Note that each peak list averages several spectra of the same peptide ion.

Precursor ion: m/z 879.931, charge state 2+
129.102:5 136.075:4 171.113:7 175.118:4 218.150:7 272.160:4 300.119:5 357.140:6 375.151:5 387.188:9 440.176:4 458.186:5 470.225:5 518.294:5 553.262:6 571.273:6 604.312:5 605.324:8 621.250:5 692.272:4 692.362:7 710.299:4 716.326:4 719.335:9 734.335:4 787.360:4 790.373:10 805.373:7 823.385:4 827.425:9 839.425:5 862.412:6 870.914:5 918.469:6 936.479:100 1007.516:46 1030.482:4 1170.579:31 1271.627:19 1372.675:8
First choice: IGTDTTYAPFSSKDAKG
Confidence: secure
Other contenders: none close
Mods: none; Elemental formula: C77H119N19O28; Theoretical neutral mass: 1757.8472 Da; Explained intensity: 73%; Backbone bonds with an ion: 11 of 16; Residues whose order the peaks leave open: I1-G2, K13-G17
Peak annotations: y9 at 936.479 | y10 at 1007.516 | y11 at 1170.579 | y12 at 1271.627 | b4 at 387.188 | y13 at 1372.675 | y6 at 605.324 | y7 at 692.362 | b8-H2O at 805.373 | b2 at 171.113 | y9-H2O at 918.469 | b6-H2O at 571.273 | y8 at 839.425 | internal GTDT at 375.151 | b5-H2O at 470.225 | y5 at 518.294 | b7-H2O at 734.335 | Imm-Y at 136.075 | b8 at 823.385 | b3 at 272.160

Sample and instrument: The sample material stems from Escherichia coli. Fragmentation was done with HCD.